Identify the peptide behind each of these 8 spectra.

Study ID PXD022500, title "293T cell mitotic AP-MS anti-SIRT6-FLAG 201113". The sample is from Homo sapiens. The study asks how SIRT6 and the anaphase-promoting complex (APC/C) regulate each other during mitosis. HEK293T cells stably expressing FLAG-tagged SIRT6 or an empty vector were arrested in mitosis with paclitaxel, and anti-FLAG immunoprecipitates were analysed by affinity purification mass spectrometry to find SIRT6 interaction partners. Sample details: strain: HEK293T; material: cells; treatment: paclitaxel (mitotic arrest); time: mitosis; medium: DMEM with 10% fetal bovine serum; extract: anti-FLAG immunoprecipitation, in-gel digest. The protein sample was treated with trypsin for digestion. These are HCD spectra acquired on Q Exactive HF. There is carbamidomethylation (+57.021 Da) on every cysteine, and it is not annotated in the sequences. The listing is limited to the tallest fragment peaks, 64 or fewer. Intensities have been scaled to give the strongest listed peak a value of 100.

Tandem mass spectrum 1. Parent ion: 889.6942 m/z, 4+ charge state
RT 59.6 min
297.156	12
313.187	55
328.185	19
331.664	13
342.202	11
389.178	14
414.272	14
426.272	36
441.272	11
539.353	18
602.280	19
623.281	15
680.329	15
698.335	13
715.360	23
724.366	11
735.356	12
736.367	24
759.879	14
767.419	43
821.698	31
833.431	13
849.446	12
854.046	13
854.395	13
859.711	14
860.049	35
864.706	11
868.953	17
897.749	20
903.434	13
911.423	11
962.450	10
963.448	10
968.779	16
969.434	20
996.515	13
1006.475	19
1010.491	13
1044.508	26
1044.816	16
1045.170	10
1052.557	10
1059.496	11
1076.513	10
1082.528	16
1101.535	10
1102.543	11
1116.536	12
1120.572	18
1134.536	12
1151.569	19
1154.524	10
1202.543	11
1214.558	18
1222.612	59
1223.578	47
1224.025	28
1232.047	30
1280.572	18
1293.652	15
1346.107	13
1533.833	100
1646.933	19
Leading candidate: ALQLILDVLNPETSEDENDRVVVTDDSDERR (90%)
Fragment assignments: 313.187 [b3] | 426.272 [b4] | 860.049 [y22³⁺ M+1] | 821.698 [y21³⁺] | 1232.047 [y21²⁺] | 715.360 [y12-NH3²⁺] | 328.185 [LDV internal] | 602.280 [y15³⁺] | 1006.475 [y26³⁺] | 539.353 [b5] | 1280.572 [y22-NH3²⁺] | 968.779 [y25³⁺] | 389.178 [y6²⁺] | 859.711 [y22³⁺] | 331.664 [y5²⁺] | 441.272 [ILDV internal] | 342.202 [ILD internal]

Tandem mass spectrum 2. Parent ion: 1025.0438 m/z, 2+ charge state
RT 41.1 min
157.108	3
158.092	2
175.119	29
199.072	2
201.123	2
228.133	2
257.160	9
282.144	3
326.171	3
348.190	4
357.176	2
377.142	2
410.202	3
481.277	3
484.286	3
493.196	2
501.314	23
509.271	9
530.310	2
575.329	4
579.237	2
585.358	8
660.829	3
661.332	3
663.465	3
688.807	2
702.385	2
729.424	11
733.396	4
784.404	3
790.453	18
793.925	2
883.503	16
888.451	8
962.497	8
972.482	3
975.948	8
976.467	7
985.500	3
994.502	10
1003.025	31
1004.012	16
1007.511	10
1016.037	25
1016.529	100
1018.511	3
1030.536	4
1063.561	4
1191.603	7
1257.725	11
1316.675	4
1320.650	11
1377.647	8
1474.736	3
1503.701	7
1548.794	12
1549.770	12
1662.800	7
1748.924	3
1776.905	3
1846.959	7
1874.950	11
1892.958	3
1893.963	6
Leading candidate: RTGLFSATQTQEVENLVR (99%)
Fragment assignments: 1016.529 [parent-NH3²⁺] | 175.119 [y1] | 1016.037 [parent-H2O²⁺] | 501.314 [y4] | 1874.950 [b17] | 1320.650 [b12] | 729.424 [y6] | 257.160 [y2-NH3] | 888.451 [b16²⁺] | 962.497 [b9] | 1191.603 [b11] | 1662.800 [b15] | 1846.959 [a17] | 1893.963 [y17 M+1] | 1063.561 [b10] | 348.190 [LFS internal] | 575.329 [b5] | 1316.675 [y11] | 733.396 [b7] | 1892.958 [y17] | 1474.736 [y13] | 661.332 [b12²⁺ M+1] | 484.286 [y4-NH3] | 157.108 [y1-H2O] | 660.829 [b12²⁺] | 228.133 [NL internal] | 158.092 [y1-NH3] | 357.176 [QEV internal]

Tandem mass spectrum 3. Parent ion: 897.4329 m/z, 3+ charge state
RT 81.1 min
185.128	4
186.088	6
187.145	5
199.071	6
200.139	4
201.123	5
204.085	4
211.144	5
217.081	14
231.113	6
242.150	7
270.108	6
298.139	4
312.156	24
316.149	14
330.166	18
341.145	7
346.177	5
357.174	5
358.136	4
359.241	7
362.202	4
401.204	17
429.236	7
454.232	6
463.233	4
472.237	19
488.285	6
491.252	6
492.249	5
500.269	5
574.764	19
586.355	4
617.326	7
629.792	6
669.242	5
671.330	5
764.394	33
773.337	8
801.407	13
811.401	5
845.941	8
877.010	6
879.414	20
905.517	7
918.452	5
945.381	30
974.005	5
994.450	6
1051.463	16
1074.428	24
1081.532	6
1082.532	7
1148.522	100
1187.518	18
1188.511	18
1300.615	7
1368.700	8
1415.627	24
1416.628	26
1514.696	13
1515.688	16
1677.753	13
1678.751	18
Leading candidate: DTLAAISEVLYVDLLEGDTECHAR (90%)
Fragment assignments: 945.381 [y8] | 1416.628 [y12 M+1] | 1074.428 [y9] | 1415.627 [y12] | 312.156 [b3-H2O] | 472.237 [b5] | 330.166 [b3] | 1187.518 [y10] | 1678.751 [y14 M+1] | 401.204 [b4] | 1515.688 [y13 M+1] | 316.149 [SEV internal] | 217.081 [b2] | 1514.696 [y13] | 801.407 [b8] | 1677.753 [y14] | 773.337 [y6] | 1300.615 [y11] | 429.236 [ISEV internal] | 454.232 [b5-H2O] | 199.071 [b2-H2O] | 491.252 [LYVD internal] | 298.139 [SEV-H2O internal]

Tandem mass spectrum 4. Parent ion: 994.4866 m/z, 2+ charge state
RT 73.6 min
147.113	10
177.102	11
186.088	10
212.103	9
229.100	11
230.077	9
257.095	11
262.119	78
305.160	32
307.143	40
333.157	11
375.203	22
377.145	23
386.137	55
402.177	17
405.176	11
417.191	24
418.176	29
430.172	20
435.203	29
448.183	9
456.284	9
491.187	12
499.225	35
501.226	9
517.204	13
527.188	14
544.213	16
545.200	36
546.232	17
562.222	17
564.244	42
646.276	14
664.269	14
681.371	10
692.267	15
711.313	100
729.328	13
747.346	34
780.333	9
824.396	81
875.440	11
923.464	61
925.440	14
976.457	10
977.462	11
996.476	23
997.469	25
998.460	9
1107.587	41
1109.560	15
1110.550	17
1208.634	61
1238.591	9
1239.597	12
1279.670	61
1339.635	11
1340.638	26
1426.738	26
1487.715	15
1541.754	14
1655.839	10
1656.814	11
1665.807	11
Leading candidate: AGGFNDFATLAVIFEQCK (99%)
Fragment assignments: 711.313 [y5] | 824.396 [y6] | 262.119 [FN internal] | 923.464 [y7] | 1279.670 [y11] | 1208.634 [y10] | 564.244 [y4] | 1107.587 [y9] | 307.143 [y2] | 545.200 [b6-NH3] | 305.160 [a4] | 435.203 [y3] | 418.176 [y3-NH3] | 1426.738 [y12] | 417.191 [y3-H2O] | 377.145 [FND internal] | 430.172 [b5-NH3] | 546.232 [y4-H2O] | 562.222 [b6] | 544.213 [b6-H2O] | 692.267 [b7-NH3] | 1541.754 [y13] | 333.157 [b4] | 405.176 [FEQ internal] | 977.462 [b10-H2O M+1] | 186.088 [b3] | 976.457 [b10-H2O] | 147.113 [y1] | 230.077 [ND internal] | 780.333 [b8] | 448.183 [NDFA internal]

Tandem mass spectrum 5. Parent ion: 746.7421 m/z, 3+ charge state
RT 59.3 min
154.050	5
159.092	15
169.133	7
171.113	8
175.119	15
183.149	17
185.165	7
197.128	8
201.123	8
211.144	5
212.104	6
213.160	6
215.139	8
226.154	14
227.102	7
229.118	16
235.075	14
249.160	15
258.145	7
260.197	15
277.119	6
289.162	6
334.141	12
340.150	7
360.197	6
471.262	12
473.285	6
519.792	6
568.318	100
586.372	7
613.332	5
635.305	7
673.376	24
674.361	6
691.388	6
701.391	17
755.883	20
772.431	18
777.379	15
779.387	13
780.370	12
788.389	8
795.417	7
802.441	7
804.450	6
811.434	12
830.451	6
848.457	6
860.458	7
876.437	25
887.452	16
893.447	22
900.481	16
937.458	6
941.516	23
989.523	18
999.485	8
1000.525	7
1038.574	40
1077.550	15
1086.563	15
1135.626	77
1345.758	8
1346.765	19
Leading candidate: LGLSM(ox)VEFPLPPHLTCAVIK (90%)
Fragment assignments: 568.318 [y10²⁺] | 1135.626 [y10] | 1038.574 [y9] | 673.376 [y12²⁺] | 941.516 [y8] | 893.447 [b8] | 183.149 [PL-CO internal] | 229.118 [VE internal] | 260.197 [y2] | 235.075 [SM(ox) internal] | 811.434 [y14²⁺] | 471.262 [y8²⁺] | 334.141 [SM(ox)V internal] | 197.128 [LT-H2O internal] | 201.123 [LS internal] | 171.113 [b2] | 1345.758 [y12] | 215.139 [LT internal] | 185.165 [VI-CO internal] | 258.145 [GLS internal] | 802.441 [y14-H2O²⁺] | 213.160 [VI internal] | 519.792 [y9²⁺] | 277.119 [EF internal] | 691.388 [y6] | 674.361 [y6-NH3] | 804.450 [y7] | 211.144 [PL internal]

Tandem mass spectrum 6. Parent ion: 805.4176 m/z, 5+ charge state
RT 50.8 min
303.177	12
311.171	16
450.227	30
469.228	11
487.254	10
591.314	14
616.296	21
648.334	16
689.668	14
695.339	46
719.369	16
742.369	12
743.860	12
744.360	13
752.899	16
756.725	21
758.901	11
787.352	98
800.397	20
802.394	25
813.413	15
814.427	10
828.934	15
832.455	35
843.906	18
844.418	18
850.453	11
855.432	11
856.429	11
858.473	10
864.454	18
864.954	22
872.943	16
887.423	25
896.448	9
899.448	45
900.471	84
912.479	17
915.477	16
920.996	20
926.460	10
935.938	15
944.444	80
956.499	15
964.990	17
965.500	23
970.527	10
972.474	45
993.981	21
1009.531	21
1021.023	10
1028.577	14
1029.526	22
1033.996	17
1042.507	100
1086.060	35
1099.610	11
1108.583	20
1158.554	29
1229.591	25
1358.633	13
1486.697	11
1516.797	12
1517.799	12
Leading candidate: LAGPPGPELPVAGEKNEALVPVNSSLQEAWGKPEEEQR (99%)
Fragment assignments: 1042.507 [y18²⁺] | 787.352 [y6] | 944.444 [y16²⁺] | 695.339 [y18³⁺] | 972.474 [y8] | 832.455 [b9] | 1158.554 [y9] | 1229.591 [y10] | 887.423 [y15²⁺] | 864.954 [b18²⁺ M+1] | 993.981 [y17²⁺] | 920.996 [b19²⁺] | 800.397 [y13²⁺] | 843.906 [y14²⁺] | 864.454 [b18²⁺] | 912.479 [b19-NH3²⁺] | 1033.996 [y18-NH3²⁺] | 719.369 [b8] | 311.171 [PVN internal] | 828.934 [b17²⁺] | 935.938 [y16-NH3²⁺] | 1028.577 [b11] | 591.314 [PPGPEL internal] | 1358.633 [y11] | 303.177 [y2] | 1099.610 [b12] | 1486.697 [y12] | 970.527 [b20²⁺]

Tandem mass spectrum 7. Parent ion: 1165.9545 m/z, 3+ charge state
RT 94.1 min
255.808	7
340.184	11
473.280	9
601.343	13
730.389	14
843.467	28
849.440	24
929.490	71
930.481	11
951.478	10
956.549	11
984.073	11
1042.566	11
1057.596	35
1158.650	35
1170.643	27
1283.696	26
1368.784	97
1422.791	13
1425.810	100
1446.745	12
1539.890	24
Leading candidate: LKLWPELQDNGGDYVSAALGPLTTLLEQGLGAR (90%)
Fragment assignments: 1425.810 [y14] | 1368.784 [y13] | 1057.596 [y10] | 1158.650 [y11] | 843.467 [y8] | 730.389 [y7] | 601.343 [y6] | 956.549 [y9] | 340.184 [PEL internal] | 473.280 [y5]

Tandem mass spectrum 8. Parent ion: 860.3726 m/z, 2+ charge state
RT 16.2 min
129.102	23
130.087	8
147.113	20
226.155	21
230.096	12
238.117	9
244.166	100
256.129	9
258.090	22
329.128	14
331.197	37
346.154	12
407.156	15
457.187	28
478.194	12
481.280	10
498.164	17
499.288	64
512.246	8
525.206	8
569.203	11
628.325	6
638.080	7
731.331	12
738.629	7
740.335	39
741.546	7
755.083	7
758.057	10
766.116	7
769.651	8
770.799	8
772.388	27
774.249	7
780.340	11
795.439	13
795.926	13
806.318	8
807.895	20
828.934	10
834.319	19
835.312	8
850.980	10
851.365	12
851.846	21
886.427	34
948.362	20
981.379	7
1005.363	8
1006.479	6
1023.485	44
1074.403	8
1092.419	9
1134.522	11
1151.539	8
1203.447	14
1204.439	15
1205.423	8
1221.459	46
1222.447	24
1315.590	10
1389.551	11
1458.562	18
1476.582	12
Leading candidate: (pyro)-QEPCAQHNGSEPASPK (99%)
Fragment assignments: 244.166 [y2] | 499.288 [y5] | 1221.459 [b11] | 1023.485 [y10] | 740.335 [y14²⁺] | 331.197 [y3] | 886.427 [y9] | 457.187 [PCAQ internal] | 772.388 [y8] | 129.102 [y1-H2O] | 258.090 [PC internal] | 226.155 [y2-H2O] | 147.113 [y1] | 948.362 [b8] | 834.319 [b7] | 1458.562 [b14-H2O] | 498.164 [b4] | 1204.439 [b11-NH3] | 1203.447 [b11-H2O] | 329.128 [PCA internal] | 731.331 [y14-H2O²⁺] | 230.096 [PC-CO internal] | 851.365 [parent-H2O²⁺] | 1476.582 [b14] | 1389.551 [b13] | 1134.522 [y11-NH3] | 569.203 [b5] | 481.280 [y5-H2O] | 1092.419 [b10] | 256.129 [PAS internal] | 238.117 [PAS-H2O internal] | 512.246 [y10²⁺] | 130.087 [y1-NH3] | 1074.403 [b10-H2O] | 1151.539 [y11] | 628.325 [y6]